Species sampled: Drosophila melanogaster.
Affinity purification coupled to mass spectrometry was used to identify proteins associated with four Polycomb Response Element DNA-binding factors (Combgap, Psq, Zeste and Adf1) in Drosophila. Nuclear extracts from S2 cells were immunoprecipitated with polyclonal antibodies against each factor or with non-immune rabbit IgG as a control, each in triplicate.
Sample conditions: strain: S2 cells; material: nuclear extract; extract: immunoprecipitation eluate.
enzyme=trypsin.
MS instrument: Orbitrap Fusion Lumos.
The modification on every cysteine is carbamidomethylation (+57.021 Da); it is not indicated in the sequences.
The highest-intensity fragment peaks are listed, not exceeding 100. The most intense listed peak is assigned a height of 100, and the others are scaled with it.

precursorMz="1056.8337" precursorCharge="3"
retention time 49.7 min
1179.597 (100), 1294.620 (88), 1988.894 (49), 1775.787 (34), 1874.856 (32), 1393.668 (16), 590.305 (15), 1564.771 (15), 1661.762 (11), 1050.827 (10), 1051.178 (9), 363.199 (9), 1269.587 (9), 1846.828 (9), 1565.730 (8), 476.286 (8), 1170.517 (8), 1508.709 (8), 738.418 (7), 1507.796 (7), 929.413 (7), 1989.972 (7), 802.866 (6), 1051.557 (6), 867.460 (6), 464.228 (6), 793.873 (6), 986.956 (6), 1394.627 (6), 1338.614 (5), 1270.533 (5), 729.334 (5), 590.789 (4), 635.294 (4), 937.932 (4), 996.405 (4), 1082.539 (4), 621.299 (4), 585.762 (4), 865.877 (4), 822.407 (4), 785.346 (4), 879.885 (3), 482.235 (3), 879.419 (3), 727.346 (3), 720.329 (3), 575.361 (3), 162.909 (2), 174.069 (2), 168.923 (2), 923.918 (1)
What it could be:
1) TDKHPASNFGDVSTFGNVDPTNEYVISTR (prob. 0.99)
Mods: none
Monoisotopic mass: 3167.4796 Da
Mass error: -0.1 ppm
Backbone bonds with an ion: 15 of 28
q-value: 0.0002
Neutral mass: 3167.479 Da
Order not fixed by the main ion series: T1-H4, P5-D11, S13-T14, T21-N22, S27-R29
Fragment annotation: 363.20 [y_3] | 464.23 [b_4-H2O] | 476.29 [y_4] | 482.24 [b_4] | 575.36 [y_5] | 585.76 [b_11 2+] | 590.31 [y_10 2+] | 635.29 [b_12 2+] | 720.33 [b_7-NH3] | 729.33 [b_14 2+] | 738.42 [y_6] | 793.87 [b_15-H2O 2+] | 802.87 [b_15 2+] | 867.46 [y_7] | 879.89 [b_17-NH3 2+] | 929.41 [b_18-NH3 2+] | 937.93 [b_18 2+] | 986.96 [b_19-NH3 2+] | 1050.83 [parent-H2O 3+] | 1051.18 [parent-NH3 3+] | 1082.54 [y_9] | 1170.52 [b_11] | 1179.60 [y_10] | 1269.59 [b_12] | 1294.62 [y_11] | 1338.61 [b_13-H2O] | 1393.67 [y_12] | 1394.63 [b_26-H2O 2+] | 1564.77 [y_14] | 1661.76 [b_16] | 1775.79 [b_17] | 1874.86 [b_18]